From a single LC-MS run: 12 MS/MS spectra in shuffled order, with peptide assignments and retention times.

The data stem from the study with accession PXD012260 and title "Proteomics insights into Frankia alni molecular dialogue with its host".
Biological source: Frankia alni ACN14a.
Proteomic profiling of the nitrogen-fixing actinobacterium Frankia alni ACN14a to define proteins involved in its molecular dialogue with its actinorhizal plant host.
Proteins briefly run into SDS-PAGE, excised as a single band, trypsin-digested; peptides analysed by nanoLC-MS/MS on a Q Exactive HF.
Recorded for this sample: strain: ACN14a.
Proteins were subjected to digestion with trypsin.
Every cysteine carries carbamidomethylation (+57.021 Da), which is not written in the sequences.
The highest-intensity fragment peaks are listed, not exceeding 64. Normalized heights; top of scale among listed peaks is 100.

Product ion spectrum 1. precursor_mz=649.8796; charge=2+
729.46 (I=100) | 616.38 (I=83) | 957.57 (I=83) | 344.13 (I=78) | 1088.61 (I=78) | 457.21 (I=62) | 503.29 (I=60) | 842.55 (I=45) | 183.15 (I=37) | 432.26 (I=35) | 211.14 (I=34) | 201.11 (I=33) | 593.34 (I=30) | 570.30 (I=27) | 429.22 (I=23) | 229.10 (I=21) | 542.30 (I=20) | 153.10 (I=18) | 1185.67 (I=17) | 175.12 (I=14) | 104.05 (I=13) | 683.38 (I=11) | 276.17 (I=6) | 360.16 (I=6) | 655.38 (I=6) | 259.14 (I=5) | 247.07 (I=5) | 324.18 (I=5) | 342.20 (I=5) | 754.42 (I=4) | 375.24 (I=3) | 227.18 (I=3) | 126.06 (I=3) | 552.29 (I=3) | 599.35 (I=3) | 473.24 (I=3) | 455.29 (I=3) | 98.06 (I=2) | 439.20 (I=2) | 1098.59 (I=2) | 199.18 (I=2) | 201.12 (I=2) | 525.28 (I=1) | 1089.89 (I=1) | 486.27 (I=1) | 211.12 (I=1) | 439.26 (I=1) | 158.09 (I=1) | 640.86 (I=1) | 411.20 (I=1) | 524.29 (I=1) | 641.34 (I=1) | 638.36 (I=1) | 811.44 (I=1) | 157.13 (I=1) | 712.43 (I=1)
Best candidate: LPMDILLAGVTR
Probability: 99%
Close rivals: none in contention
Annotation:
mz,ion
175.12,y1
276.17,y2
375.24,y3
432.26,y4
503.29,y5
616.38,y6
729.46,y7
842.55,y8
957.57,y9
1088.61,y10
1185.67,y11
593.34,y11(2+)
211.14,b2
457.21,b4
570.30,b5
683.38,b6
158.09,y1-NH3
259.14,y2-NH3
486.27,y5-NH3
599.35,y6-NH3
712.43,y7-NH3
324.18,b3-H2O
439.20,b4-H2O
552.29,b5-H2O
183.15,a2
429.22,a4
542.30,a5
655.38,a6
199.18,internal-IL-CO
201.11,internal-PM-CO
201.12,internal-VT
227.18,internal-IL
229.10,internal-PM
247.07,internal-MD
344.13,internal-PMD
360.16,internal-MDI
455.29,internal-DILL
473.24,internal-MDIL
104.05,immonium M
tR = 58.4 min

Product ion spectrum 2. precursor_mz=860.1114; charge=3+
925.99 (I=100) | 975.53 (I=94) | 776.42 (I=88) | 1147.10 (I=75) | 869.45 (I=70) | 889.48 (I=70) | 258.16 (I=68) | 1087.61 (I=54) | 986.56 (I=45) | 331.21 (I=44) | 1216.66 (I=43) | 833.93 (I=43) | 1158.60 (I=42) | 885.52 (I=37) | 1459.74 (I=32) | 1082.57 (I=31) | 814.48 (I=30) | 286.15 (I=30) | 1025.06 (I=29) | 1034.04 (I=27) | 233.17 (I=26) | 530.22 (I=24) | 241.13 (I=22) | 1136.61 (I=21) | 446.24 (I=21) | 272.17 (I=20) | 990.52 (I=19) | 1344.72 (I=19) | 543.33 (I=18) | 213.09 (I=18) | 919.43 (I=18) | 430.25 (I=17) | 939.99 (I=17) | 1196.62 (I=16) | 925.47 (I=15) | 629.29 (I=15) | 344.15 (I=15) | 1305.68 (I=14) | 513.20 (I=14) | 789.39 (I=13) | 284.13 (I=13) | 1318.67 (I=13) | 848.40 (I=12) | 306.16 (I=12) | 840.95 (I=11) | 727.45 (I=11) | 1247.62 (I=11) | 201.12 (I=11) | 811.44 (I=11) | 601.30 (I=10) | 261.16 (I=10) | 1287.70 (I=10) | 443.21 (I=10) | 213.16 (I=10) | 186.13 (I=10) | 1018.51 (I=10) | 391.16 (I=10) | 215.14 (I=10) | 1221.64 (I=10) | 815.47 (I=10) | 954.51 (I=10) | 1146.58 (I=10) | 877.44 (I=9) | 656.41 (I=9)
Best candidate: WVEDVVLADGGSVAVRPLGPDDVGR
Probability: 99%
Close rivals: none in contention
Annotation:
mz,ion
331.21,y3
446.24,y4
925.47,y9
776.42,y16(2+)
833.93,y17(2+)
869.45,y18(2+)
925.99,y19(2+)
975.53,y20(2+)
1025.06,y21(2+)
1082.57,y22(2+)
1147.10,y23(2+)
1196.62,y24(2+)
286.15,b2
530.22,b4
629.29,b5
258.16,a2
601.30,a5
213.09,internal-PD
213.16,internal-VL
344.15,internal-VED
443.21,internal-VEDV
tR = 54.3 min

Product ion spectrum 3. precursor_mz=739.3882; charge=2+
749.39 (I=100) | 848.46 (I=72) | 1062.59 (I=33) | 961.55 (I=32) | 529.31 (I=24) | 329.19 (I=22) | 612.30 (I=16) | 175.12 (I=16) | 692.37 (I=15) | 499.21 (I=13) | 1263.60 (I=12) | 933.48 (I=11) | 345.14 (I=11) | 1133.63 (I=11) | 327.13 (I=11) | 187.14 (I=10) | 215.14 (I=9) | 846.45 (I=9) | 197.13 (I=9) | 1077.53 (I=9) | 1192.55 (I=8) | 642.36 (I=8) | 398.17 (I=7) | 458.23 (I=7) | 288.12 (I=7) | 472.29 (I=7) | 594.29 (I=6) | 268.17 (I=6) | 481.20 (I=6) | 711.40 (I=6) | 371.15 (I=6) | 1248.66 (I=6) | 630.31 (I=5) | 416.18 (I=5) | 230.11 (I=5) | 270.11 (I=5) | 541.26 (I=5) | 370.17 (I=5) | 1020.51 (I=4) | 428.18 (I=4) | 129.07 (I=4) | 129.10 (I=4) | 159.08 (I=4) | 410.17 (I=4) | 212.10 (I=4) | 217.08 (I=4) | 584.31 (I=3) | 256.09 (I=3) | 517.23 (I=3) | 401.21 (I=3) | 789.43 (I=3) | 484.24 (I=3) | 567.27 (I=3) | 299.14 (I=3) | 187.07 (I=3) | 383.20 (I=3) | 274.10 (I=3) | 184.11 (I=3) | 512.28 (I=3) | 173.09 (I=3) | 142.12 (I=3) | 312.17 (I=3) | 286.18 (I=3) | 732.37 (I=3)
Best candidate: AGTDATLVGYGPTVR
Probability: 99%
Close rivals: none in contention
Annotation:
mz,ion
175.12,y1
472.29,y4
529.31,y5
692.37,y6
749.39,y7
848.46,y8
961.55,y9
1062.59,y10
1133.63,y11
1248.66,y12
129.07,b2
230.11,b3
345.14,b4
416.18,b5
517.23,b6
630.31,b7
512.28,y5-NH3
732.37,y7-NH3
212.10,b3-H2O
327.13,b4-H2O
398.17,b5-H2O
499.21,b6-H2O
612.30,b7-H2O
159.08,internal-GT
173.09,internal-AT
187.07,internal-DA
187.14,internal-TL-CO
197.13,internal-TL-H2O
215.14,internal-TL
217.08,internal-TD
256.09,internal-GTD-H2O
268.17,internal-ATL-H2O
270.11,internal-TDA-H2O
274.10,internal-GTD
286.18,internal-ATL
288.12,internal-TDA
tR = 39.9 min

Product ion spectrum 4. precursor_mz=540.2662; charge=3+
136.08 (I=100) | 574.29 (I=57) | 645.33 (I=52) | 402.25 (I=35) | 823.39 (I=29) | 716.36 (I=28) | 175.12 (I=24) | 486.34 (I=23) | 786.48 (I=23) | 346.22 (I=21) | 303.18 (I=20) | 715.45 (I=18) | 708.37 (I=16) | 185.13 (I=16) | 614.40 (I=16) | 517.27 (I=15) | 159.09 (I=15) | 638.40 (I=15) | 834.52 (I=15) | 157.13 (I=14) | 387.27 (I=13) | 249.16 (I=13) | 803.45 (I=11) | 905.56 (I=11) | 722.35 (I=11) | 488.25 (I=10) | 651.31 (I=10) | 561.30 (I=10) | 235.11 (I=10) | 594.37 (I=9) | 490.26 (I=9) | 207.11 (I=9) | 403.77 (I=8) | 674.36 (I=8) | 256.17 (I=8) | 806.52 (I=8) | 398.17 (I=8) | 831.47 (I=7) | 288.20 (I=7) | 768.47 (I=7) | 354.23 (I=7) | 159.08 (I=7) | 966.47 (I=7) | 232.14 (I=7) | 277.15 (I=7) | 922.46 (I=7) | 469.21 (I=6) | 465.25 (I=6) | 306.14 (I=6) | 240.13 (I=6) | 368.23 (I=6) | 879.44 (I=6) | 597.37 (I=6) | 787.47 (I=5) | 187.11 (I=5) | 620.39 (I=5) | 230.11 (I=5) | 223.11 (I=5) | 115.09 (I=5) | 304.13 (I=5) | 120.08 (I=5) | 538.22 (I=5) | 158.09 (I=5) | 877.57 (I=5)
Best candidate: IAAYYASYAAGDVAGR
Probability: 99%
Close rivals: none in contention
Annotation:
mz,ion
175.12,y1
232.14,y2
303.18,y3
402.25,y4
517.27,y5
574.29,y6
645.33,y7
716.36,y8
879.44,y9
966.47,y10
185.13,b2
256.17,b3
158.09,y1-NH3
722.35,b7-H2O
157.13,a2
159.08,internal-AS
207.11,internal-AY-CO
235.11,internal-AY
306.14,internal-AAY
398.17,internal-AYY
469.21,internal-AAYY
136.08,immonium Y
Likely also present: LGLRPTPVATQVVLR, charge 3, m/z 540.67; its peaks: y2 288.20, y3 387.27, y4 486.34, y5 614.40, b6 638.40, y6 715.45, y7 786.48, b8 834.52, b9 905.56
tR = 42.0 min

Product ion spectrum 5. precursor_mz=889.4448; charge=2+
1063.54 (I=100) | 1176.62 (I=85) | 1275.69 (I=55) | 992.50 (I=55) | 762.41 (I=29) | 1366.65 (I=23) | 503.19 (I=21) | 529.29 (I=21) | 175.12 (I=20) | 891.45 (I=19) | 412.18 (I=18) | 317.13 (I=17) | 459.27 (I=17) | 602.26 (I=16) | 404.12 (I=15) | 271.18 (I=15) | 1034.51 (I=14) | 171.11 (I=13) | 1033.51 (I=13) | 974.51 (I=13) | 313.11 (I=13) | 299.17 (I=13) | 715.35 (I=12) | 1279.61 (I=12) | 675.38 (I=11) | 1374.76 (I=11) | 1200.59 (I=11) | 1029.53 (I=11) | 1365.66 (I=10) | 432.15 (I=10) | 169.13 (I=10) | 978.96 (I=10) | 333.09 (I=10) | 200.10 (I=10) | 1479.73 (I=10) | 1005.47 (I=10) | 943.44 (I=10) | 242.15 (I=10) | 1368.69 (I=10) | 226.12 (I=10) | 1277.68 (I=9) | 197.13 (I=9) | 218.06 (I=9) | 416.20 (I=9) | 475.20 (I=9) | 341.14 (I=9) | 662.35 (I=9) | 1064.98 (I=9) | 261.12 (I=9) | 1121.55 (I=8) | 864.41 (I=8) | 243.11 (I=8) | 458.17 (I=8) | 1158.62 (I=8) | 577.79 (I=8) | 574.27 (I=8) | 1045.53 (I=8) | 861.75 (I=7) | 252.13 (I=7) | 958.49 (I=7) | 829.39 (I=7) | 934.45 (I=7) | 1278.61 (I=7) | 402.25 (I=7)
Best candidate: ADGCVVIATESSSVNLR
Probability: 99%
Close rivals: none in contention
Annotation:
mz,ion
175.12,y1
402.25,y3
675.38,y6
762.41,y7
891.45,y8
992.50,y9
1063.54,y10
1176.62,y11
1275.69,y12
1374.76,y13
404.12,b4
503.19,b5
602.26,b6
271.18,y2-NH3
1045.53,y10-H2O
1158.62,y11-H2O
475.20,a5
574.27,a6
218.06,internal-GC
317.13,internal-GCV
333.09,internal-DGC
416.20,internal-GCVV
432.15,internal-DGCV
Likely also present: APEPAPVPAQAPTAPAPVATSNGDGGIGR, charge 3, m/z 889.45; its peaks: y5 459.27, b7 662.35, b10 958.49, b11 1029.53, y15 1368.69
tR = 42.4 min

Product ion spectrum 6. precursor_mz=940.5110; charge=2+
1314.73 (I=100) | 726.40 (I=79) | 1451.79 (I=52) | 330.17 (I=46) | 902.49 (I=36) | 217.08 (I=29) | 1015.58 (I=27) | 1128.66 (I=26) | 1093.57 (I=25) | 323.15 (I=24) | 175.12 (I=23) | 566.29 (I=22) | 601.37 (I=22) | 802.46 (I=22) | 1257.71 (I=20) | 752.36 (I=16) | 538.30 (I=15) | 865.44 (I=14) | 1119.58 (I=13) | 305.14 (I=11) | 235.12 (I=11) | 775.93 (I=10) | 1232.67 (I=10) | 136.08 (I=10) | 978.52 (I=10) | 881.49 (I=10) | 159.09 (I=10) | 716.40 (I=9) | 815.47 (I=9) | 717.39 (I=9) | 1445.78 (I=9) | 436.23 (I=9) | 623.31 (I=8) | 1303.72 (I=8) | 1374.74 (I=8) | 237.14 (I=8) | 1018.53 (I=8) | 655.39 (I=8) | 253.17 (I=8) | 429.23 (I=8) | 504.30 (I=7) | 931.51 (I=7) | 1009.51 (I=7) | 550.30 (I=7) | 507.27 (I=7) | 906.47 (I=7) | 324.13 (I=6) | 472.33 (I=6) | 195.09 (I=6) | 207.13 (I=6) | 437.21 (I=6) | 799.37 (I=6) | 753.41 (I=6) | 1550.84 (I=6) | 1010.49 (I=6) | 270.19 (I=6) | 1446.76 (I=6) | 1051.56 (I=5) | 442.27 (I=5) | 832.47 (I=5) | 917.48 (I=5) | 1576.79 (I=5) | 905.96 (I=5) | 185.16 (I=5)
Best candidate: SELVHGELLSVDEIIAR
Probability: 99%
Close rivals: none in contention
Annotation:
mz,ion
175.12,y1
472.33,y4
601.37,y5
716.40,y6
815.47,y7
902.49,y8
1015.58,y9
1128.66,y10
1257.71,y11
1314.73,y12
1451.79,y13
726.40,y13(2+)
775.93,y14(2+)
832.47,y15(2+)
217.08,b2
330.17,b3
429.23,b4
566.29,b5
623.31,b6
752.36,b7
865.44,b8
978.52,b9
717.39,y13-H2O(2+)
538.30,a5
931.51,parent-H2O(2+)
195.09,internal-HG
237.14,internal-VH
tR = 53.7 min

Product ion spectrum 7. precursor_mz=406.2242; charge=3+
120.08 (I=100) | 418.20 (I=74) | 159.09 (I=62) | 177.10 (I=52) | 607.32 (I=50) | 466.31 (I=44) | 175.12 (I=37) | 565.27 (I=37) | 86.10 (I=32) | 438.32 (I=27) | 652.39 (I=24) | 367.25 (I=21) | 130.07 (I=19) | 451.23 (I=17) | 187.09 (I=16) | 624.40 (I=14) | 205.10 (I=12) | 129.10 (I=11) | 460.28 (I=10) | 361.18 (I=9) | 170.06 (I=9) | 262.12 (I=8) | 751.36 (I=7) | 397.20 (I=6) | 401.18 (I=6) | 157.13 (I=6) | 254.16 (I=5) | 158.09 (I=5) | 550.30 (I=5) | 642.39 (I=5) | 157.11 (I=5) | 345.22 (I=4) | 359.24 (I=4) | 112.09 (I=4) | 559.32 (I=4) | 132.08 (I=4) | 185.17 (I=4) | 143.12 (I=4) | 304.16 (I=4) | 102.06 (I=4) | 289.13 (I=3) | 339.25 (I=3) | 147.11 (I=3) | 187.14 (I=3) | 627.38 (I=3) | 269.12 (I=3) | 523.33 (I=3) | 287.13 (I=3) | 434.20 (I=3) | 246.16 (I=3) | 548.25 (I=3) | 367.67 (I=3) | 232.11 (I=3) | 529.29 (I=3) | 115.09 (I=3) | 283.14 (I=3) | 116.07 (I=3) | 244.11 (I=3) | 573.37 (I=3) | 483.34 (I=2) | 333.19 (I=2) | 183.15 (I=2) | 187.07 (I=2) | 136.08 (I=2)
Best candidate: RPLVWFGGER
Probability: 99%
Close rivals: none in contention
Annotation:
mz,ion
175.12,y1
304.16,y2
361.18,y3
418.20,y4
565.27,y5
283.14,y5(2+)
751.36,y6
254.16,b2
367.25,b3
466.31,b4
652.39,b5
157.11,y1-H2O
158.09,y1-NH3
287.13,y2-NH3
401.18,y4-NH3
548.25,y5-NH3
367.67,y6-NH3(2+)
339.25,a3
438.32,a4
624.40,a5
177.10,internal-FG-CO
187.07,internal-GE
205.10,internal-FG
262.12,internal-FGG
86.10,immonium L/I
102.06,immonium E
112.09,immonium R-NH3
120.08,immonium F
159.09,immonium W
tR = 40.6 min

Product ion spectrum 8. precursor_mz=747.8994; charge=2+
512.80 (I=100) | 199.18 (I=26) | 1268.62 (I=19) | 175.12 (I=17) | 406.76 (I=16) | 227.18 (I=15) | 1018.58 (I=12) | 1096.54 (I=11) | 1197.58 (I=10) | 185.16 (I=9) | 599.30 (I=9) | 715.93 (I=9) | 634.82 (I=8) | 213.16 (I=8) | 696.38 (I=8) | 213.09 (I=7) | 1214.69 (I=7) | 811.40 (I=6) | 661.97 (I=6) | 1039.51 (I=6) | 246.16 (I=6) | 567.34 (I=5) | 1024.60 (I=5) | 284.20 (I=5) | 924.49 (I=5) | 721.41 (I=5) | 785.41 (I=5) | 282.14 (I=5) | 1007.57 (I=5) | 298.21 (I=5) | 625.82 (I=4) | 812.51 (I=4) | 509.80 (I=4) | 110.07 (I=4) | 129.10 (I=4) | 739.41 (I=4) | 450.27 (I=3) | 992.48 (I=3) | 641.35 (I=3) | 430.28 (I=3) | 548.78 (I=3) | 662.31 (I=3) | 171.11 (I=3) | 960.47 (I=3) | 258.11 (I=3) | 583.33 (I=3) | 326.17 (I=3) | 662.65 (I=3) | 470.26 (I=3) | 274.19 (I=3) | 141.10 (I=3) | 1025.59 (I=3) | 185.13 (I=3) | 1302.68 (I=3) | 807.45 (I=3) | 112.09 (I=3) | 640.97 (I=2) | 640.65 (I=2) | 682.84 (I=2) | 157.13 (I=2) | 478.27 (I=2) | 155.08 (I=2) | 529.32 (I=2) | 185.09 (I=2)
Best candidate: IIATGDLDEHAIAR
Probability: 99%
Close rivals: none in contention
Annotation:
mz,ion
175.12,y1
246.16,y2
430.28,y4
567.34,y5
696.38,y6
811.40,y7
924.49,y8
1039.51,y9
1096.54,y10
548.78,y10(2+)
1197.58,y11
599.30,y11(2+)
1268.62,y12
634.82,y12(2+)
227.18,b2
298.21,b3
625.82,y12-H2O(2+)
682.84,y13-NH3(2+)
1302.68,b13-H2O
199.18,a2
110.07,immonium H
112.09,immonium R-NH3
Likely also present: LVAADPDLVAPTRR, charge 2, m/z 747.43; its peaks: b2 213.16, b3 284.20, b5 470.26, y4 529.32, y7 812.51
tR = 33.9 min

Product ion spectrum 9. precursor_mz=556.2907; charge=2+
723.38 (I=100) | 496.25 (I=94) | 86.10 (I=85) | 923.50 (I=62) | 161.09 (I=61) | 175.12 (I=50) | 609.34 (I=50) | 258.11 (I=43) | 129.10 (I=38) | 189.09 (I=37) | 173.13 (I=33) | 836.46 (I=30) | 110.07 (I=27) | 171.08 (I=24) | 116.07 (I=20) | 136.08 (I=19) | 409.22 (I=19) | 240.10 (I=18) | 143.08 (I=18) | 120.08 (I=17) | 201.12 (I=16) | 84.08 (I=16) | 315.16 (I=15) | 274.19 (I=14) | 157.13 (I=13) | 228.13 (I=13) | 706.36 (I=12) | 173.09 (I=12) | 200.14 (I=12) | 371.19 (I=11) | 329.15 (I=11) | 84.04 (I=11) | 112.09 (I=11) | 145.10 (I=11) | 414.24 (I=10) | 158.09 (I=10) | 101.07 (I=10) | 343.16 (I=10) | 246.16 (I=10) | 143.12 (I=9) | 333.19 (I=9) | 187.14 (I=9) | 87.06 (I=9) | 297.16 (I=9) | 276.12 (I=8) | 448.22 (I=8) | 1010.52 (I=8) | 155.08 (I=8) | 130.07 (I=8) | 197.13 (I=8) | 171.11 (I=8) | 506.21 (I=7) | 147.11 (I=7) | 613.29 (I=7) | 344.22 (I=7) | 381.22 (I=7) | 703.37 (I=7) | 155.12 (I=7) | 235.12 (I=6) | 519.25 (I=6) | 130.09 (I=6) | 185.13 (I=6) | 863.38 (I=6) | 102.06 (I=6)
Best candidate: TSSLNISYAR
Probability: 99%
Close rivals: none in contention
Annotation:
mz,ion
175.12,y1
246.16,y2
409.22,y3
496.25,y4
609.34,y5
723.38,y6
836.46,y7
923.50,y8
1010.52,y9
189.09,b2
276.12,b3
703.37,b7
158.09,y1-NH3
706.36,y6-NH3
171.08,b2-H2O
258.11,b3-H2O
371.19,b4-H2O
161.09,a2
173.13,internal-SL-CO
200.14,internal-LN-CO
201.12,internal-SL
228.13,internal-LN
297.16,internal-SLN-H2O
315.16,internal-SLN
86.10,immonium L/I
87.06,immonium N
112.09,immonium R-NH3
136.08,immonium Y
tR = 31.9 min

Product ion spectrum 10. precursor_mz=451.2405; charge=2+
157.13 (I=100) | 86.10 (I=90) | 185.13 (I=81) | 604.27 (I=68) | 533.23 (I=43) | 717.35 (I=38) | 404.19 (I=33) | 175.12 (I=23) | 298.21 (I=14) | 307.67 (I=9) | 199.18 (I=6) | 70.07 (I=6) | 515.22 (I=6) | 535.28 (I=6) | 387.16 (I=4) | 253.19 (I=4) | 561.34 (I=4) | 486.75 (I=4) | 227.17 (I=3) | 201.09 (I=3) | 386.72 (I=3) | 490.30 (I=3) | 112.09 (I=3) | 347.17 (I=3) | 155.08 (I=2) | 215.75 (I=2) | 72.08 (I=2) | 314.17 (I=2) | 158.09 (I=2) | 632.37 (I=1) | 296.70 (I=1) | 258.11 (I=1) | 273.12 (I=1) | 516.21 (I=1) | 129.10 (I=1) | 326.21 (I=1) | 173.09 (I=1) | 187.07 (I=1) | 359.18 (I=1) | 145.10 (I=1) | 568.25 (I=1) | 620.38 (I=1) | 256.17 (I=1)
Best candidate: ALLAEGGDR
Probability: 99%
Close rivals: none in contention
Annotation:
mz,ion
175.12,y1
347.17,y3
404.19,y4
533.23,y5
604.27,y6
717.35,y7
359.18,y7(2+)
185.13,b2
298.21,b3
158.09,y1-NH3
273.12,y2-NH3
387.16,y4-NH3
515.22,y5-H2O
258.11,y5-H2O(2+)
157.13,a2
173.09,internal-AE-CO
187.07,internal-EG
199.18,internal-LL-CO
201.09,internal-AE
227.17,internal-LL
314.17,internal-LAE
86.10,immonium L/I
112.09,immonium R-NH3
tR = 23.8 min

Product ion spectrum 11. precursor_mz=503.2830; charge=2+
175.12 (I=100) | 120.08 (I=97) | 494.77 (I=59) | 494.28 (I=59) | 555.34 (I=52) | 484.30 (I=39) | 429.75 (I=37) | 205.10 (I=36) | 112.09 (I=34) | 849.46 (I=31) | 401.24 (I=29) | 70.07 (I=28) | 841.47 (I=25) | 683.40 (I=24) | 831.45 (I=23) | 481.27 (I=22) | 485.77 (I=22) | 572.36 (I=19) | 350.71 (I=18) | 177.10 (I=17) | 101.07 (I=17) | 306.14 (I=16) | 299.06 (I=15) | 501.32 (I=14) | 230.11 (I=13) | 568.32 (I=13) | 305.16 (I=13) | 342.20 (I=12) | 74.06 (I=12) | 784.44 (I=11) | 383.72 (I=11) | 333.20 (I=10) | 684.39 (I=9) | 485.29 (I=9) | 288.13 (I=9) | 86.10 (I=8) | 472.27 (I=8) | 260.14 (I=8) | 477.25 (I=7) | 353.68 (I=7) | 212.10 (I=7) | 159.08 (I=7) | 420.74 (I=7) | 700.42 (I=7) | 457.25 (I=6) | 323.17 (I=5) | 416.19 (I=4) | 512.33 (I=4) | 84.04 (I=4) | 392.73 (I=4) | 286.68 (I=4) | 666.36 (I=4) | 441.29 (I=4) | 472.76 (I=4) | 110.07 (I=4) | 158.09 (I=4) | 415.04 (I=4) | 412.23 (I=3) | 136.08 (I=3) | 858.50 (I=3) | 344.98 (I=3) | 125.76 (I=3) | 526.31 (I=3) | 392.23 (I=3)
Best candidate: FGTQAGLRR
Probability: 99%
Close rivals: none in contention
Annotation:
mz,ion
175.12,y1
501.32,y4
572.36,y5
286.68,y5(2+)
700.42,y6
350.71,y6(2+)
401.24,y7(2+)
858.50,y8
429.75,y8(2+)
205.10,b2
306.14,b3
831.45,b8
158.09,y1-NH3
484.30,y4-NH3
555.34,y5-NH3
683.40,y6-NH3
342.20,y6-NH3(2+)
784.44,y7-NH3
392.23,y7-H2O(2+)
392.73,y7-NH3(2+)
841.47,y8-NH3
420.74,y8-H2O(2+)
288.13,b3-H2O
416.19,b4-H2O
177.10,a2
494.28,parent-H2O(2+)
494.77,parent-NH3(2+)
159.08,internal-GT
212.10,internal-TQ-H2O
230.11,internal-TQ
74.06,immonium T
84.04,immonium Q-NH3
86.10,immonium L/I
101.07,immonium Q
112.09,immonium R-NH3
120.08,immonium F
tR = 16.4 min

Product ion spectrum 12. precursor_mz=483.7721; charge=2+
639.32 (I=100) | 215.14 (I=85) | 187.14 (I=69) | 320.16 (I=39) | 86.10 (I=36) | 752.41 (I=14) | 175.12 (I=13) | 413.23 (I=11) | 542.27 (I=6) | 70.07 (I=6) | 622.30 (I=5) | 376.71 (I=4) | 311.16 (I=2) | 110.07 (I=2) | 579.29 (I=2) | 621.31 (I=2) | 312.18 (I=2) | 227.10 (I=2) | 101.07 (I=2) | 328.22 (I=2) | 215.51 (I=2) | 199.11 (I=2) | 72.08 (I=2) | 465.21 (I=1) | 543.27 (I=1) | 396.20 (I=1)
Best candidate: TLIPETHR
Probability: 99%
Close rivals: none in contention
Annotation:
mz,ion
175.12,y1
312.18,y2
413.23,y3
542.27,y4
639.32,y5
320.16,y5(2+)
752.41,y6
376.71,y6(2+)
215.14,b2
328.22,b3
396.20,y3-NH3
621.31,y5-H2O
622.30,y5-NH3
311.16,y5-H2O(2+)
187.14,a2
199.11,internal-PE-CO
227.10,internal-PE
465.21,internal-PETH
70.07,immonium P
86.10,immonium L/I
110.07,immonium H
tR = 21.3 min